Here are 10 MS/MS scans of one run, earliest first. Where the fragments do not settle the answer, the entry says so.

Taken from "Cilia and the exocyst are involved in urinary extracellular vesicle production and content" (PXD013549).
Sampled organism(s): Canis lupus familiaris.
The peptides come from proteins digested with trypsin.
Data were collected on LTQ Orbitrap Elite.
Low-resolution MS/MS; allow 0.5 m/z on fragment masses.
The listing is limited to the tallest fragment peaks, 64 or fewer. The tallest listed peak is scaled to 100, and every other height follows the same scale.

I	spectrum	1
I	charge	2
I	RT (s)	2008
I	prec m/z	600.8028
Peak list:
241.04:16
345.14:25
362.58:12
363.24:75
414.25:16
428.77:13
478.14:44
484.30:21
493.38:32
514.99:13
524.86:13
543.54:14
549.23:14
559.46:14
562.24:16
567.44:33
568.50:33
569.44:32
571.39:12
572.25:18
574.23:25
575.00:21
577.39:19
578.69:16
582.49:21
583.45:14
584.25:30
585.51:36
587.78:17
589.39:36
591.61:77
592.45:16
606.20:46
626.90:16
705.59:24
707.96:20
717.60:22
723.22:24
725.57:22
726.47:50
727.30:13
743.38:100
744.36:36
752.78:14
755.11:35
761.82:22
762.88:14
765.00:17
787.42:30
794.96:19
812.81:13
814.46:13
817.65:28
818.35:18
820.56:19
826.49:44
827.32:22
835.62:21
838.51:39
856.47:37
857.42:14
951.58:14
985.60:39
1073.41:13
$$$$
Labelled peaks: 363.24 y3 +TSR; 478.14 y4 +D; 606.20 y5 +K; 743.38 y6 +H; 856.47 y7 +L; 428.77 y7^2+; 985.60 y8 +E; 493.38 y8^2+; 345.14 b3 +SQE; 723.22 b6 +LHK; 838.51 b7 +D; 577.39 b5-H2O; 591.61 precursor-H2O^2+; 744.36 y6 13C; 857.42 y7 13C
Candidate peptides: {"SQELHKDTSR": 0.99}
Mods: none
Monoisotopic mass: 1199.5895 Da
Precursor mass error: +1.3 ppm
Backbone bonds with an ion: 6 of 9
Order not shown by the fragments: S1-Q2, T8-R10

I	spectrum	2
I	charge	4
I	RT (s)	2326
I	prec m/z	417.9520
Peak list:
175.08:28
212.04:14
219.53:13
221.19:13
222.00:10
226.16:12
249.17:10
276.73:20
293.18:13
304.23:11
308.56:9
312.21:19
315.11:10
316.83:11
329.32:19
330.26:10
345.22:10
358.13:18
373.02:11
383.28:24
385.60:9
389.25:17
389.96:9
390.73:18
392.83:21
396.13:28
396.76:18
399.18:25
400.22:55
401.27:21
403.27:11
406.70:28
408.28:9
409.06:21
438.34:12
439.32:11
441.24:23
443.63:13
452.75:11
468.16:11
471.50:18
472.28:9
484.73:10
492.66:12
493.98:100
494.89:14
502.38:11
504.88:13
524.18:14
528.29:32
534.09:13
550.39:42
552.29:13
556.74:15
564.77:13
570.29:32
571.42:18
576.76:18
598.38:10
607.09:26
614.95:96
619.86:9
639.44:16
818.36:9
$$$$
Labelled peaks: 175.08 y1 +R; 312.21 y2 +H; 441.24 y3 +E; 570.29 y4 +E; 528.29 y8^2+; 556.74 y9^2+ +G; 493.98 b9^2+; 550.39 b10^2+ +I; 614.95 b11^2+ +E
Candidate peptides: {"[Carbamidomethyl]-HAFSGGRDTIEEHR": 0.65}

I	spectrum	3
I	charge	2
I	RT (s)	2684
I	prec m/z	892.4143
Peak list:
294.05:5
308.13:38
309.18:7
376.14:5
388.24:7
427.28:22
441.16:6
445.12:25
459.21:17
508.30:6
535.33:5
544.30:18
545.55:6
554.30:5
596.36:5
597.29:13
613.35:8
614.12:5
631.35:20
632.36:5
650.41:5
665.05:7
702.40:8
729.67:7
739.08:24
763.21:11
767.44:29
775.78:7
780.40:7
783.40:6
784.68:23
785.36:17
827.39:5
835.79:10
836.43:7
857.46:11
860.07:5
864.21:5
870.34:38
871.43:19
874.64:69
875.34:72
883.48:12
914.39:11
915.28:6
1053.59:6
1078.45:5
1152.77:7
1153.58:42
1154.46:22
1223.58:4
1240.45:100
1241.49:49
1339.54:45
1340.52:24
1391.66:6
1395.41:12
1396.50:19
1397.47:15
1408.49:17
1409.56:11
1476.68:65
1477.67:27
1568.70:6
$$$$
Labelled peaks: 597.29 y4; 783.40 y6 +GE; 870.34 y7 +S; 1153.58 y10 +PAD; 1240.45 y11 +S; 1339.54 y12 +V; 1476.68 y13 +H; 739.08 y13^2+; 835.79 y14^2+ +H[Carbamidomethyl]; 308.13 b2 +LH[Carbamidomethyl]; 445.12 b3 +H; 544.30 b4 +V; 631.35 b5 +S; 914.39 b8 +PAD; 1223.58 y11-NH3; 427.28 b3-H2O; 613.35 b5-H2O; 883.48 precursor-H2O^2+; 632.36 b5 13C; 871.43 y7 13C; 915.28 b8 13C; 1154.46 y10 13C; 1241.49 y11 13C; 1340.52 y12 13C; 1477.67 y13 13C
Candidate peptides: {"LH[Carbamidomethyl]HVSPADSGEYVC[Carbamidomethyl]R": 0.60, "[Carbamidomethyl]-LHHVSPADSGEYVC[Carbamidomethyl]R": 0.10}
Too few site-determining ions to place the modification firmly.

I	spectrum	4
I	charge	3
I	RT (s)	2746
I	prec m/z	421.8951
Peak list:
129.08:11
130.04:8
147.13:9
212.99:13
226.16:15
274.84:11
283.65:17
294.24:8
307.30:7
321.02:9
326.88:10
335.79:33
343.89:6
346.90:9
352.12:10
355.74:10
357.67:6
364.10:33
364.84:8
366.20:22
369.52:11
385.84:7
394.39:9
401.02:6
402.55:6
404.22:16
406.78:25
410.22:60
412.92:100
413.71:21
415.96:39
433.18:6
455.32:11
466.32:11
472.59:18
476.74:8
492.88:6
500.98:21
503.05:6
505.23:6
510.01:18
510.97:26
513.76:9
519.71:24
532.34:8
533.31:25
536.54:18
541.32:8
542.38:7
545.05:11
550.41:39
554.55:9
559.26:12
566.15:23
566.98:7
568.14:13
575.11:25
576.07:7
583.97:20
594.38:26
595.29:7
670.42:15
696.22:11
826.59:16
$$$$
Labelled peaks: 466.32 y4; 476.74 y9^2+; 519.71 y10^2+ +S; 129.08 b1 +[Carbamidomethyl]-A; 226.16 b2 +P; 415.96 precursor-H2O^3+
Candidate peptides: {"[Carbamidomethyl]-APSSSLTPPPPR": 0.20, "TLEQNKGKM[Oxidation]AK": 0.10}
The evidence is split between these peptides.

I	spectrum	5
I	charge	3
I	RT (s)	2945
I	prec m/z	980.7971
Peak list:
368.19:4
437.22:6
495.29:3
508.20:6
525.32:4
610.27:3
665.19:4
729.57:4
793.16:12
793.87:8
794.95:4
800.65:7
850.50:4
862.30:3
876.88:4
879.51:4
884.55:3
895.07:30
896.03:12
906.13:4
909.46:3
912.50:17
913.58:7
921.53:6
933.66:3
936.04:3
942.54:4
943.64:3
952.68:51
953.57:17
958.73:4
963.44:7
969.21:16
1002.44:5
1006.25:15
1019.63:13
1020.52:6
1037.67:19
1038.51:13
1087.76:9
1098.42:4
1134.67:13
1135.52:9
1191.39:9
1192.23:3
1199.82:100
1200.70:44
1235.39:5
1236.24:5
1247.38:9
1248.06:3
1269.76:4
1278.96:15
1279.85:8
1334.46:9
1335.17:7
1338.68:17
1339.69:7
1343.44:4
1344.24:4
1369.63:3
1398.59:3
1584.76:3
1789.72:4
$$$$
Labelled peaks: 912.50 y8; 1338.68 y12; 895.07 y16^2+; 952.68 y17^2+ +N[Deamidated]; 1199.82 y22^2+; 1235.39 y23^2+ +A; 1278.96 y24^2+ +S; 1269.76 y24-H2O^2+; 368.19 b3-NH3; 525.32 b5-H2O; 921.53 b9-NH3; 1019.63 b10-H2O; 1134.67 b11-H2O; 1584.76 b15-H2O; 793.16 b15-H2O^2+; 906.13 b17-H2O^2+; 1006.25 b19-H2O^2+; 1247.38 b23-H2O^2+; 1037.67 b10 or y19^2+; 913.58 y8 13C; 1135.52 b11-H2O 13C; 1339.69 y12 13C
Candidate peptides: {"QQQSAPQVAVN[Deamidated]GHQQPEAEPQQEPEGK": 0.85}
Mods: deamidation on N11
Monoisotopic mass: 2939.3646 Da
Precursor mass error: +1.7 ppm
Backbone bonds with an ion: 7 of 26
Order not shown by the fragments: P6-V10, G12-Q15, P16-E19, P20-K27

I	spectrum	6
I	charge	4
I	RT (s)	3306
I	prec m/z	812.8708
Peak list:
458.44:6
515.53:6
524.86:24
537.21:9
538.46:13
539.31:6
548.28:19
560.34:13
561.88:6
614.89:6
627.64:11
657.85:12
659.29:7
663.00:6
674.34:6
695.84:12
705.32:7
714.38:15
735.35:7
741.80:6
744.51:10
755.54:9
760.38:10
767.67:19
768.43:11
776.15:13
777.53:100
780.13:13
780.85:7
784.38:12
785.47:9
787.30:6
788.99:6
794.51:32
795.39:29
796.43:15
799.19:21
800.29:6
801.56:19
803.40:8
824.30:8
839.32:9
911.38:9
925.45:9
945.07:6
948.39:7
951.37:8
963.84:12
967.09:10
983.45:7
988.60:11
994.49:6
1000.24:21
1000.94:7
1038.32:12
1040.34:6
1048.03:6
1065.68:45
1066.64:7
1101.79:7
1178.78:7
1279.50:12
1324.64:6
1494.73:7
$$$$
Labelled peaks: 948.39 y8; 1279.50 y11 +DSE; 1494.73 y14 +SGA; 945.07 y18^2+; 988.60 y19^2+ +S; 1065.68 y21^2+ +PG; 780.13 y23^3+ +HA; 799.19 y24^3+ +G; 967.09 y29^3+; 1000.24 y30^3+ +V; 911.38 b9; 524.86 b10^2+ +H; 560.34 b11^2+ +A; 548.28 b17^3+; 695.84 b22^3+; 767.67 b24^3+ +SE; 925.45 b28^3+
Candidate peptides: {"HLVAC[Carbamidomethyl]ASN[Deamidated]GHAPGSSGHLSGADSESQEENTKL": 0.85}
Mods: carbamidomethylation on C5 and deamidation on N8
Monoisotopic mass: 3247.4436 Da
Precursor mass error: +3.2 ppm
Backbone bonds with an ion: 14 of 31
From protein: 1-phosphatidylinositol 4,5-bisphosphate phosphodiesterase (PLCB3, A0A8C0MXB8)
Protein positions: 1199-1230
Order not shown by the fragments: H1-L2, A4-N8, P12-G13, S15-H17, S19-A21, S23-E24, S25-E28, N29-L32

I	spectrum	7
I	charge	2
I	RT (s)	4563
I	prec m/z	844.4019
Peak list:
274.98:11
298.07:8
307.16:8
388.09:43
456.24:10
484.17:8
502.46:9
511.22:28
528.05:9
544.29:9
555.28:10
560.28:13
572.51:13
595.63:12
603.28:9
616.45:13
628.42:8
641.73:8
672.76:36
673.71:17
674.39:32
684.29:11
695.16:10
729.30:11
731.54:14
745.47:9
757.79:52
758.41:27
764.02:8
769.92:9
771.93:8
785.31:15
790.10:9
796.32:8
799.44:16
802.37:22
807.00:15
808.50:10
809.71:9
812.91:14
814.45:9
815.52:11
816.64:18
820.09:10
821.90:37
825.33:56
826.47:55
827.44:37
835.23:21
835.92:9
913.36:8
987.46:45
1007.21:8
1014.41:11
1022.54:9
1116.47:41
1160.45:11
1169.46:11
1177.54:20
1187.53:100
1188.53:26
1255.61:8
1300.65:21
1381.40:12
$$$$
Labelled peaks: 307.16 y2 +C[Carbamidomethyl]K; 511.22 y4 +GF; 674.39 y5 +Y; 802.37 y6 +Q; 987.46 y7 +K[Carbamidomethyl]; 1116.47 y8 +E; 1187.53 y9 +A; 1300.65 y10 +L; 274.98 b2 +C[Carbamidomethyl]N; 388.09 b3 +L; 1014.41 b8; 1177.54 b9 +Y; 785.31 y6-NH3; 641.73 y10-H2O^2+; 484.17 b4-NH3; 555.28 b5-NH3; 684.29 b6-NH3; 1160.45 b9-NH3; 544.29 a5; 1188.53 y9 13C
Candidate peptides: {"C[Carbamidomethyl]NLLAEK[Carbamidomethyl]QYGFC[Carbamidomethyl]K": 0.60, "C[Carbamidomethyl]NLLAE[Carbamidomethyl]KQYGFC[Carbamidomethyl]K": 0.15}
Too few site-determining ions to place the modification firmly.

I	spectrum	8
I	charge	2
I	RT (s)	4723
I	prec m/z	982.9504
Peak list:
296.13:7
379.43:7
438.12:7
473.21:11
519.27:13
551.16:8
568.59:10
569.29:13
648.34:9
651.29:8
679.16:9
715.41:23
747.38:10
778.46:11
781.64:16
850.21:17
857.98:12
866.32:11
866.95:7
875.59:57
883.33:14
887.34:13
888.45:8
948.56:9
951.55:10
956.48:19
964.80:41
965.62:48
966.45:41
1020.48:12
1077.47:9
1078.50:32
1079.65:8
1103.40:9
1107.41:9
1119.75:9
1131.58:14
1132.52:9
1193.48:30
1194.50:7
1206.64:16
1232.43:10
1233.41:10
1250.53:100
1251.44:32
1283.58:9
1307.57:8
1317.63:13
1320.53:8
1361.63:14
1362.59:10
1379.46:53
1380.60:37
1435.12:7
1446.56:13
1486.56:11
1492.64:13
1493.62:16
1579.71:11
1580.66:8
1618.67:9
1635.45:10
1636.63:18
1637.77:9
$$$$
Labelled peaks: 519.27 y5; 648.34 y6 +E; 747.38 y7 +V; 1078.50 y10 +TDD; 1193.48 y11 +D; 1250.53 y12 +G; 1379.46 y13 +E; 1492.64 y14 +L; 1579.71 y15 +S; 1636.63 y16 +G; 875.59 y17^2+ +L; 473.21 b5; 715.41 b7 +LE; 887.34 b9 +GD; 1103.40 b11 +TD; 1317.63 b13 +DV; 1446.56 b14 +E; 1618.67 y16-H2O; 569.29 b6-NH3; 888.45 b9 13C; 1079.65 y10 13C; 1194.50 y11 13C; 1251.44 y12 13C; 1380.60 y13 13C; 1580.66 y15 13C; 1637.77 y16 13C
Candidate peptides: {"[Carbamidomethyl]-ASLGSLEGDTDDVETSSPK": 0.65}

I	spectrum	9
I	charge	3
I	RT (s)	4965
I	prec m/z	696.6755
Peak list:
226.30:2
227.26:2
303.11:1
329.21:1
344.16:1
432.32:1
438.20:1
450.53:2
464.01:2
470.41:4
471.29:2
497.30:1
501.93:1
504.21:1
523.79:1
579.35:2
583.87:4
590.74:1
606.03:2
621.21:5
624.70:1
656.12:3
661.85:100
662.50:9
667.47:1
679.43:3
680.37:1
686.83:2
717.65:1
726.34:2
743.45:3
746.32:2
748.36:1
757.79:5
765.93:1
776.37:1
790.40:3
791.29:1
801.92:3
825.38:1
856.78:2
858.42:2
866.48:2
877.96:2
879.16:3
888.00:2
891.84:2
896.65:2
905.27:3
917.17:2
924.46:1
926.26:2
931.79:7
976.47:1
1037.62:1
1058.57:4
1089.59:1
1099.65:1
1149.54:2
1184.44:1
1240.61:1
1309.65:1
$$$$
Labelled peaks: 470.41 y4; 743.45 y6 +C[Carbamidomethyl]L; 1058.57 y9 +DAE; 226.30 b2 +[Carbamidomethyl]-AP
Candidate peptides: {"[Carbamidomethyl]-APGSTVTMEVDAEC[Carbamidomethyl]LPVVR": 0.35}

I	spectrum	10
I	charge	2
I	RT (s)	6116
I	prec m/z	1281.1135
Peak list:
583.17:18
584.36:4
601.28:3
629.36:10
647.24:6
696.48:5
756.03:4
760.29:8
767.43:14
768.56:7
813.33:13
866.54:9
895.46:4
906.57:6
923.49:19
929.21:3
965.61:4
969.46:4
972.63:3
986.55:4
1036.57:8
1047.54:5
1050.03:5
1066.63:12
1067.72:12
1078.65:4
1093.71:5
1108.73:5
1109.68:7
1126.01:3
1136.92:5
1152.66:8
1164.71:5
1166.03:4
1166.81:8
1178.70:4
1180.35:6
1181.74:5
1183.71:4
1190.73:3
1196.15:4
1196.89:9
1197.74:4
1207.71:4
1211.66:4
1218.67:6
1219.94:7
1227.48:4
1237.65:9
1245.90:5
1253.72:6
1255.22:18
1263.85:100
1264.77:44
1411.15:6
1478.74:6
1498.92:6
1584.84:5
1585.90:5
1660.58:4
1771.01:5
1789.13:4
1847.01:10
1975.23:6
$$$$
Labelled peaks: nothing assigned
Candidate peptides: no peptide assigned